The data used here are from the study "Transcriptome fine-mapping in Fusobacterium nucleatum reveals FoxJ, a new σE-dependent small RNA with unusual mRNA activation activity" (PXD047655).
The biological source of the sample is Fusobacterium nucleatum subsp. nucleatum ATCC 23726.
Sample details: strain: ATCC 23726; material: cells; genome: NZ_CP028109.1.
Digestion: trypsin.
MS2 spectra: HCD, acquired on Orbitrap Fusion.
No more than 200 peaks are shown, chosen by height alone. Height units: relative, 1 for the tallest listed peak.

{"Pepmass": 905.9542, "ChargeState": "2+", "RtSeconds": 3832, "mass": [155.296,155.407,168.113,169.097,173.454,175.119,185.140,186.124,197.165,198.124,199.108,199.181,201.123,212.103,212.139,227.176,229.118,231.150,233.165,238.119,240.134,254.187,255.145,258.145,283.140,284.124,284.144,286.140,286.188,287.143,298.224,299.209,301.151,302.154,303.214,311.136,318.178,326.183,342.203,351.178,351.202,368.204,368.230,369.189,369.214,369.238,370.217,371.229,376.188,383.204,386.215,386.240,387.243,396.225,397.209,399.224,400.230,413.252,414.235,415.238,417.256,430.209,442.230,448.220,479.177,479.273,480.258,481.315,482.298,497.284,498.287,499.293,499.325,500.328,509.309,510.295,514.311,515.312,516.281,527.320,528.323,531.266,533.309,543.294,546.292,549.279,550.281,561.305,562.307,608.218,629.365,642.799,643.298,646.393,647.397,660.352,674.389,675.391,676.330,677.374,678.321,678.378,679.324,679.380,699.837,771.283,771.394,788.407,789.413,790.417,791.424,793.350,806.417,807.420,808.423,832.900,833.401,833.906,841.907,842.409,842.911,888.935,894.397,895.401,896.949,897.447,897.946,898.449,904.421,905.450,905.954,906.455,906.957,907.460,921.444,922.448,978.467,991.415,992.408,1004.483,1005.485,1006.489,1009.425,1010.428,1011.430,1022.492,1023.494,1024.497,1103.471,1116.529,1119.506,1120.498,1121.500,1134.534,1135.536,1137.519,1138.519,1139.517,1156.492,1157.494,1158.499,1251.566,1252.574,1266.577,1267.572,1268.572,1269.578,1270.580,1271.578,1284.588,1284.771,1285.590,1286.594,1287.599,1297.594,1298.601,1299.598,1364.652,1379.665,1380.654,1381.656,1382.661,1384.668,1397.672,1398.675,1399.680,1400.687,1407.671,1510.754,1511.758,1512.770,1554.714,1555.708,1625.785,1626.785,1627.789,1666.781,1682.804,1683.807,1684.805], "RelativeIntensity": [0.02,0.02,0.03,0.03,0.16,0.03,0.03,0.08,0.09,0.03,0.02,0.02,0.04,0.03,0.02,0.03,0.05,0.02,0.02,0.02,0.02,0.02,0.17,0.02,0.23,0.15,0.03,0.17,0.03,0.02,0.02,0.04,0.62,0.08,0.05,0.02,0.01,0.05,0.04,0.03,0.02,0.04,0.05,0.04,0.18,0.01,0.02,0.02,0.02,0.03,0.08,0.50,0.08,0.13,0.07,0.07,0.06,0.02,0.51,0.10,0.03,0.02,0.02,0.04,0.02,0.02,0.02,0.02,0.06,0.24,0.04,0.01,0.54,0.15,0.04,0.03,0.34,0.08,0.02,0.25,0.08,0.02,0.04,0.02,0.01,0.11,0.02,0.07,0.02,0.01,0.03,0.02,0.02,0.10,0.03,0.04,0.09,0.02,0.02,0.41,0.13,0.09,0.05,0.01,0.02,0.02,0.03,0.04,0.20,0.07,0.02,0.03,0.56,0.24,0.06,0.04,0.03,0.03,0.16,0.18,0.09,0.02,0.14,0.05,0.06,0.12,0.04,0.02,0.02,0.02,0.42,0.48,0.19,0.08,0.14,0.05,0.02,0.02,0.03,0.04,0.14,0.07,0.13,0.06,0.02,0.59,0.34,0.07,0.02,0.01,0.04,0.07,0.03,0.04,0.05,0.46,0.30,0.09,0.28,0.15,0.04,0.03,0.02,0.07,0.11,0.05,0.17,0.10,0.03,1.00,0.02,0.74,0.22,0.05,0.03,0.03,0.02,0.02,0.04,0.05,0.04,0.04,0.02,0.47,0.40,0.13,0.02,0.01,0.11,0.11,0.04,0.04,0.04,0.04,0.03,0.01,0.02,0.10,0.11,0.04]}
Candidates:
1) KGDIIFDTDEYPNRK [almost certain]
Elemental formula: C80H123N21O27
Monoisotopic mass: 1809.8897 Da
Precursor mass error: +2.3 ppm
Explained intensity: 81%
Cleavages seen: 14 of 14
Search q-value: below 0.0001
Protein: Acetyl-CoA C-acetyltransferase (atoB, D5RE94)
Protein positions: 209-223
Residues whose order the peaks leave open: none
Assigned peaks:
1284.59,y(10)
1285.59,y(10) isotope
301.15,b(3)
1022.49,y(8)
806.42,y(6)
499.33,a(5)
414.24,b(4)
386.24,a(4)
906.46,precursor++ isotope
1397.67,y(11)
1137.52,y(9)
905.95,precursor++
677.37,y(5)
1398.68,y(11) isotope
1023.49,y(8) isotope
514.31,y(4)
1138.52,y(9) isotope
527.32,b(5)
497.28,y(4)-NH3
807.42,y(6) isotope
283.14,b(3)-H2O
1286.59,y(10) 2nd isotope
789.41,b(7)
906.96,precursor++ 2nd isotope
842.41,y(14)++ isotope
286.14,int(GDI)
841.91,y(14)++
284.12,b(3)-NH3
500.33,a(5) isotope
1005.49,b(9)
921.44,y(7)
1399.68,y(11) 2nd isotope
396.23,b(4)-H2O
897.45,precursor-NH3++
1267.57,y(10)-NH3
1511.76,y(12) isotope
1510.75,y(12)
1683.81,y(14) isotope
415.24,b(4) isotope
1682.80,y(14)
646.39,a(6)
674.39,b(6)
678.38,y(5) isotope
842.91,y(14)++ 2nd isotope
1139.52,y(9) 2nd isotope
515.31,y(4) isotope
907.46,precursor++ 3rd isotope
387.24,a(4) isotope
528.32,b(5) isotope
186.12,b(2)
302.15,b(3) isotope
397.21,b(4)-NH3
1024.50,y(8) 2nd isotope
1266.58,y(10)-H2O
1120.50,y(9)-NH3
1006.49,b(9) isotope
399.22,int(GDII)
790.42,b(7) isotope
896.95,precursor-H2O++
808.42,y(6) 2nd isotope
1380.65,y(11)-NH3
1268.57,y(10)-NH3 isotope
922.45,y(7) isotope
303.21,y(2)
1287.60,y(10) 3rd isotope
1135.54,b(10) isotope
229.12,int(DI)
342.20,int(DII)
897.95,precursor-NH3++ isotope
498.29,y(4)-NH3 isotope
509.31,b(5)-H2O
201.12,int(DI-CO)
788.41,y(6)-H2O
832.90,b(14)++
1512.77,y(12) 2nd isotope
1134.53,b(10)
1625.79,y(13)
660.35,y(5)-NH3
1381.66,y(11)-NH3 isotope
1119.51,y(9)-H2O
1684.81,y(14) 2nd isotope
368.20,int(PNR)
1382.66,y(11)-NH3 2nd isotope
1004.48,y(8)-H2O
1379.67,y(11)-H2O
833.91,b(14)++ 2nd isotope
1298.60,b(11) isotope
168.11,b(2)-H2O
647.40,a(6) isotope
833.40,b(14)++ isotope
1297.59,b(11)
284.14,b(3)-H2O isotope
286.19,y(2)-NH3
510.30,b(5)-NH3
1626.79,y(13) isotope
212.10,int(PN)
417.26,y(3)
1121.50,y(9)-NH3 isotope
227.18,int(II)
169.10,b(2)-NH3
376.19,int(IFD)
675.39,b(6) isotope
898.45,precursor-NH3++ 2nd isotope
199.18,int(II-CO)
287.14,int(GDI) isotope
1400.69,y(11) 3rd isotope
643.30,y(10)++ isotope
642.80,y(10)++
531.27,int(YPNR)
791.42,b(7) 2nd isotope
1299.60,b(11) 2nd isotope
479.18,int(FDTD)
1627.79,y(13) 2nd isotope
679.38,y(5) 2nd isotope
499.29,y(4)-NH3 2nd isotope
1116.53,b(10)-H2O